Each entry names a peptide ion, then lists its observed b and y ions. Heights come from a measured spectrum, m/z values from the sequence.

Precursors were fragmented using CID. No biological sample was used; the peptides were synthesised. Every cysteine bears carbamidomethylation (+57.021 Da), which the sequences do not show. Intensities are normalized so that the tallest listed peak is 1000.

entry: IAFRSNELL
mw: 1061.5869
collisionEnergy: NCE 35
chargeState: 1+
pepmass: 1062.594
mass_to_charge: [332.1969,374.2286,488.2715,488.2980,575.3035,575.3300,689.3729,731.4046,818.4155,878.4730,931.4996,949.5101]
i: [7,4,180,180,50,50,144,47,898,60,311,1000]
ann: ["b3","y3","y4","b4","y5","b5","b6","y6","b7","y7","b8","y8"]

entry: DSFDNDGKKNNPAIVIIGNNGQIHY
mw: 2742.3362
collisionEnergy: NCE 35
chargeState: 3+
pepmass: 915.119
mass_to_charge: [309.1557,319.1401,350.1347,366.1772,423.1987,432.2242,440.1776,465.1616,504.2251,508.2514,560.2827,561.2465,564.7935,579.2045,614.3276,617.3042,618.2680,666.7944,694.2314,702.3129,706.3882,731.3471,751.2529,758.8550,808.3892,811.9361,845.3900,864.9312,879.3479,902.4115,921.4733,949.9839,1007.0054,1007.4429,1015.4955,1025.5632,1064.0269,1083.0768,1092.5376,1121.4858,1128.5796,1140.0981,1156.5669,1213.1090,1227.6481,1235.5287,1314.6619,1332.5815,1340.7321,1403.6187,1411.7692,1508.8220,1516.7026,1615.7711,1622.8649,1728.8551,1736.9078,1841.9392,1898.9607]
i: [8,74,18,7,27,58,10,54,12,30,46,27,15,53,28,90,89,46,167,122,52,120,188,515,361,77,426,964,119,998,72,199,97,106,1000,208,81,28,90,51,589,57,119,227,495,75,18,22,122,24,9,31,37,21,4,9,1,3,1]
ann: ["y5(2+)","y2","b3","y6(2+)","y7(2+)","y3","b8(2+)","b4","b9(2+)","y9(2+)","y4","b10(2+)","y10(2+)","b5","y11(2+)","y5","b11(2+)","b12(2+)","b6","b13(2+)","y13(2+)","y6","b7","b14(2+)","b15(2+)","y15(2+)","y7","b16(2+)","b8","y8","b17(2+)","b18(2+)","b19(2+)","b9","y9","y19(2+)","b20(2+)","y20(2+)","b21(2+)","b10","y10","y21(2+)","b22(2+)","b23(2+)","y11","b11","y24(2+)","b12","y12","b13","y13","y14","b14","b15","y15","b16","y16","b17","b18"]

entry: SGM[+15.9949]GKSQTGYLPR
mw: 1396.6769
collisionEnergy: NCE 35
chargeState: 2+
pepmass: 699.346
mass_to_charge: [272.1717,282.6259,292.0962,346.6552,349.1176,385.2558,397.1791,461.2431,477.2126,507.2215,525.2905,548.3191,553.8013,563.7635,564.2446,605.3406,612.2899,627.3190,655.8297,692.3032,706.3882,793.3509,834.4468,850.3723,921.4789,1013.4357,1049.5739,1106.5953,1126.5198,1223.5725,1253.6307]
i: [249,7,62,13,74,244,30,4,83,22,96,88,114,92,71,320,36,121,139,117,216,83,212,15,1000,93,56,161,169,26,6]
ann: ["y2","b6(2+)","b3","b7(2+)","b4","y3","b8(2+)","y8(2+)","b5","b10(2+)","y9(2+)","y4","y10(2+)","b11(2+)","b6","y5","b12(2+)","y11(2+)","y12(2+)","b7","y6","b8","y7","b9","y8","b10","y9","y10","b11","b12","y11"]

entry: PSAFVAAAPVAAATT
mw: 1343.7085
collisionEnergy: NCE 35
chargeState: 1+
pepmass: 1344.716
mass_to_charge: [403.1976,434.2245,502.2660,533.2930,573.3031,630.3457,644.3402,701.3828,715.3774,772.4199,812.4301,843.4570,911.4985,942.5255,982.5356,1053.5728,1089.5939,1124.6099,1160.6310,1225.6576,1247.6631]
i: [19,16,76,4,129,443,293,211,1000,63,83,74,450,44,569,700,24,923,26,859,13]
ann: ["b4","y5","b5","y6","b6","y7","b7","y8","b8","y9","b9","y10","b10","y11","b11","b12","y12","b13","y13","b14","y14"]

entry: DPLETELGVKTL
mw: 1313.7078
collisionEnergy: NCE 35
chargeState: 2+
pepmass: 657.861
mass_to_charge: [213.0870,233.1496,315.7129,326.1711,361.2445,455.2137,460.3130,495.2793,517.3344,541.7900,551.8214,556.2613,592.3139,600.3477,630.4185,685.3039,759.4611,798.3880,855.4094,860.5088,954.4778,989.5513,1082.5729,1102.6354,1183.6205,1199.6882]
i: [10,155,1,69,427,155,44,3,167,48,39,52,555,69,161,106,53,208,125,243,1000,135,276,34,73,1]
ann: ["b2","y2","y6(2+)","b3","y3","b4","y4","y9(2+)","y5","b10(2+)","y10(2+)","b5","b11(2+)","y11(2+)","y6","b6","y7","b7","b8","y8","b9","y9","b10","y10","b11","y11"]

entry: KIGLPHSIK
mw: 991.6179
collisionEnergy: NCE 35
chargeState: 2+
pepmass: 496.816
mass_to_charge: [147.1128,206.6496,242.1863,255.1759,260.1969,291.1739,299.2078,323.7054,347.2289,367.2214,376.2267,412.2918,423.7634,432.7687,484.2878,509.3446,581.3406,646.4035,694.4246,733.4355,751.4461,846.5196,864.5302]
i: [43,1,72,2,57,12,14,47,100,101,17,283,109,248,89,12,670,93,44,130,1000,315,744]
ann: ["y1","b4(2+)","b2","b5(2+)","y2","y5(2+)","b3","b6(2+)","y3","b7(2+)","y7(2+)","b4","b8(2+)","y8(2+)","y4","b5","y5","b6","y6","b7","y7","b8","y8"]

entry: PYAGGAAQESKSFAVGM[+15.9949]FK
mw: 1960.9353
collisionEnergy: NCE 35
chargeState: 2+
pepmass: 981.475
mass_to_charge: [294.1812,332.1605,389.1819,441.2166,446.2034,498.2381,515.7731,517.2405,559.2892,574.2725,588.2776,597.3065,668.3436,683.3253,687.8397,716.3362,732.8595,758.8768,761.3702,787.3876,815.4120,815.8983,834.8879,845.3788,851.4169,902.4440,908.4222,932.4108,932.9485,1030.5391,1060.5059,1117.5710,1147.5378,1246.6136,1294.6062,1365.6433,1374.6722,1445.7094,1464.7118,1516.7465,1521.7333,1573.7679,1630.7894,1668.7687,1701.8265,1815.8370,1864.8898]
i: [76,95,63,38,107,684,38,257,28,20,266,288,288,28,67,285,43,52,35,121,527,527,111,439,651,676,184,400,400,210,457,760,136,559,327,459,348,433,1000,86,97,60,90,64,92,24,7]
ann: ["y2","b3","b4","y3","b5","y4","y9(2+)","b6","y10(2+)","b12(2+)","b7","y5","y6","b14(2+)","y12(2+)","b8","b15(2+)","y14(2+)","b16(2+)","y15(2+)","y7","y16(2+)","b17(2+)","b9","y17(2+)","y8","b18(2+)","b10","y18(2+)","y9","b11","y10","b12","y11","b13","b14","y12","y13","b15","y14","b16","y15","y16","b17","y17","b18","y18"]

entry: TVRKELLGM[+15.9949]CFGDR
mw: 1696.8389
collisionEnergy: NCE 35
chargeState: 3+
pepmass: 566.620
mass_to_charge: [174.0873,175.1190,179.1159,201.1234,243.1634,247.6215,290.1459,307.6847,327.6368,347.1674,357.2245,364.2267,401.1545,420.7687,429.6653,449.2794,485.3195,486.2073,494.2358,522.7972,542.7493,602.8125,607.2706,614.3621,654.2664,671.3181,676.3467,727.4461,749.3687,762.3709,801.3018,840.5302,858.3233,897.5516,971.4073,1044.5870,1084.4915,1204.6177,1213.5341,1341.6290,1408.7075]
i: [9,145,4,64,18,6,31,59,73,273,74,143,139,352,76,89,126,162,476,79,72,70,14,184,773,76,87,302,160,1000,180,331,663,146,73,23,14,1,3,1,1]
ann: ["y3(2+)","y1","b3(2+)","b2","b4(2+)","y4(2+)","y2","b5(2+)","y5(2+)","y3","b3","b6(2+)","y6(2+)","b7(2+)","y7(2+)","b8(2+)","b4","y8(2+)","y4","b9(2+)","y9(2+)","b10(2+)","y10(2+)","b5","y5","y11(2+)","b11(2+)","b6","y12(2+)","b13(2+)","y6","b7","y7","b8","y8","b9","y9","b10","y10","y11","b12"]

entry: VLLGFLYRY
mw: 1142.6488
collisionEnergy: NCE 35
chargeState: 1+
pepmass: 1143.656
mass_to_charge: [326.2438,338.1823,383.2653,501.2456,530.3337,614.3297,643.4178,761.3981,806.4811,818.4196,931.5036,962.5822,1044.5876]
i: [2,29,22,79,235,59,140,101,102,111,101,1000,20]
ann: ["b3","y2","b4","y3","b5","y4","b6","y5","b7","y6","y7","b8","y8"]

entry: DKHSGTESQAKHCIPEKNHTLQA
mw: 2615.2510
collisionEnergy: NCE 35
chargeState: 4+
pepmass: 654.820
mass_to_charge: [209.4346,218.1135,234.6137,244.1292,252.4488,263.1244,271.1522,281.4595,285.1557,313.6483,314.1664,324.1457,331.1976,342.1772,346.5173,347.8247,378.1696,381.1881,384.2120,390.5230,406.2247,421.6856,432.2453,436.2093,468.2201,470.7460,483.2419,485.7149,489.5529,519.2723,521.2334,525.2416,525.9402,527.2476,549.6192,569.3042,575.8144,585.2809,592.3054,621.3161,626.2892,645.3110,664.3303,683.3253,683.3471,698.0129,717.0200,724.3592,729.0116,733.8257,746.0307,755.3318,762.6942,788.4067,790.3677,791.7170,811.4421,823.9252,834.4153,843.0751,887.9545,903.4154,931.4705,940.4847,967.4629,970.4225,1024.4844,1037.5375,1041.4596,1046.5156,1075.0264,1093.0138,1118.5424,1143.5376,1150.6215,1169.5546,1310.6521,1579.7281]
i: [17,54,3,78,4,1,3,5,5,7,14,6,20,5,7,3,26,29,6,8,7,26,16,2,31,13,67,39,61,290,120,42,25,385,73,130,25,90,218,191,415,316,3,29,29,19,106,119,120,94,118,63,316,90,256,1000,21,138,24,36,125,25,50,10,15,17,11,157,17,10,8,12,2,5,5,16,1,1]
ann: ["b6(3+)","y2","b4(2+)","b2","b7(3+)","b5(2+)","y7(3+)","b8(3+)","y5(2+)","b6(2+)","y8(3+)","b9(3+)","y3","y6(2+)","y9(3+)","b10(3+)","b7(2+)","b3","y10(3+)","b11(3+)","y7(2+)","b8(2+)","y4","b12(3+)","b4","y8(2+)","y12(3+)","b9(2+)","b13(3+)","y9(2+)","b10(2+)","b5","y13(3+)","b14(3+)","y14(3+)","y5","y10(2+)","b11(2+)","y15(3+)","y16(3+)","b6","b17(3+)","y17(3+)","b18(3+)","y6","y18(3+)","y19(3+)","y12(2+)","b19(3+)","b13(2+)","y20(3+)","b7","b20(3+)","y13(2+)","b14(2+)","y21(3+)","y7","y14(2+)","y22(3+)","b22(3+)","y15(2+)","b16(2+)","y16(2+)","y8","b17(2+)","b9","b18(2+)","y9","b10","y18(2+)","y19(2+)","b19(2+)","y20(2+)","b20(2+)","y10","b11","y11","b14"]

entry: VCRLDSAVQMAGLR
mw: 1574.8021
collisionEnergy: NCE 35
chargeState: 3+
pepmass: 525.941
mass_to_charge: [173.1159,175.1190,208.6344,260.1064,265.1494,274.1547,288.2030,338.1840,345.2245,366.1789,387.7182,401.6974,416.2075,416.2616,423.2367,451.2317,466.7527,515.2609,524.2662,529.2915,547.3021,580.7812,580.8082,616.2997,644.3185,644.8105,675.3607,701.3525,731.3505,738.8741,774.4291,802.3876,845.4662,901.4560,932.4982,1029.5146,1047.5251,1160.5551,1160.6093]
i: [6,60,5,18,3,57,54,246,629,21,175,216,814,814,17,734,49,954,1,6,860,382,382,658,129,129,1000,91,54,28,97,500,9,239,14,62,1,1,1]
ann: ["y3(2+)","y1","y4(2+)","b2","b4(2+)","y5(2+)","y2","y6(2+)","y3","b6(2+)","y7(2+)","b7(2+)","b3","y4","y8(2+)","b8(2+)","y9(2+)","b9(2+)","y10(2+)","b4","y5","b10(2+)","y11(2+)","b11(2+)","b5","b12(2+)","y6","b13(2+)","b6","y13(2+)","y7","b7","y8","b8","y9","b9","y10","b10","y11"]

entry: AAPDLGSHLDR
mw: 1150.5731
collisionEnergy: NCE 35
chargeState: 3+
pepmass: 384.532
mass_to_charge: [143.0815,175.1190,202.1186,240.1343,290.1459,314.1641,342.6748,355.1612,375.1825,399.2169,403.2299,431.7245,456.7303,468.2453,489.2380,505.2567,525.2667,540.2889,540.7753,612.2988,627.3209,684.3423,749.3577,797.4265,912.4534]
i: [75,4,1,1,1,1,7,8,9,20,2,1,7,4,3,1000,2,1,5,1,1,1,1,1,1]
ann: ["b2","y1","y3(2+)","b3","y2","y5(2+)","y6(2+)","b4","b8(2+)","y7(2+)","y3","b9(2+)","y8(2+)","b5","b10(2+)","y9(2+)","b6","y4","y10(2+)","b7","y5","y6","b8","y7","y8"]

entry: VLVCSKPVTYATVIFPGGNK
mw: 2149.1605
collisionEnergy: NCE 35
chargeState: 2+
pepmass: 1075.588
mass_to_charge: [312.2282,318.1772,375.1987,472.2514,472.2588,502.2822,559.2908,574.3126,609.8312,619.3198,634.3377,660.3550,687.3858,709.8892,732.3983,732.4039,766.4313,784.4386,831.4723,839.9618,839.9655,883.5070,888.4919,917.0026,932.5200,945.5133,984.5547,1003.5571,1147.6180,1166.6205,1218.6552,1267.6681,1319.7028,1366.7366,1418.7712,1463.7893,1531.8552,1591.8843,1678.9163,1678.9237,1775.9764,1832.9979,1838.9469,1890.0194,1938.0154]
i: [6,4,10,278,278,1,27,1,4,222,1,8,70,3,156,156,11,8,50,13,13,38,2,1,69,3,27,87,37,73,40,108,38,21,95,1000,196,45,255,255,4,4,19,4,3]
ann: ["b3","y3","y4","y5","b4","y10(2+)","b5","b10(2+)","b11(2+)","y6","y12(2+)","b12(2+)","b6","b13(2+)","y14(2+)","y7","b14(2+)","b7","y8","y16(2+)","b15(2+)","b8","b16(2+)","b17(2+)","y9","b18(2+)","b9","y10","b10","y11","b11","y12","b12","y13","b13","y14","b14","y15","y16","b15","b16","b17","y17","b18","y18"]

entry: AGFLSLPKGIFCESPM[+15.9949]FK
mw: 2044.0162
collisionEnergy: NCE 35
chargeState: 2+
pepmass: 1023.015
mass_to_charge: [294.1812,389.2183,436.2554,441.2166,476.2504,538.2694,566.3317,587.7672,589.3344,616.2780,625.3014,646.3470,680.3254,686.3872,710.8683,728.8518,754.3440,754.3843,785.3939,802.9107,814.4822,828.9099,871.5036,876.4284,914.3746,949.9626,958.9861,984.5877,987.4968,1061.4431,1131.6561,1174.5271,1231.5486,1291.6868,1359.6436,1420.7294,1456.6963,1507.7614,1569.7804,1604.8141,1656.8124,1751.8495,1769.8965,1898.9180,1916.9648]
i: [14,26,13,48,64,163,21,9,88,26,136,16,150,23,30,146,140,140,101,45,50,84,64,51,92,84,428,145,91,167,79,27,258,301,62,177,1000,200,57,10,53,20,10,19,4]
ann: ["y2","b4","b9(2+)","y3","b5","y4","b11(2+)","y9(2+)","b6","y10(2+)","y5","b12(2+)","y11(2+)","b7","b13(2+)","y12(2+)","y6","b14(2+)","y13(2+)","b15(2+)","b8","y14(2+)","b9","b16(2+)","y7","b17(2+)","y16(2+)","b10","y17(2+)","y8","b11","y9","y10","b12","y11","b13","y12","b14","y13","b15","y14","b16","y15","b17","y16"]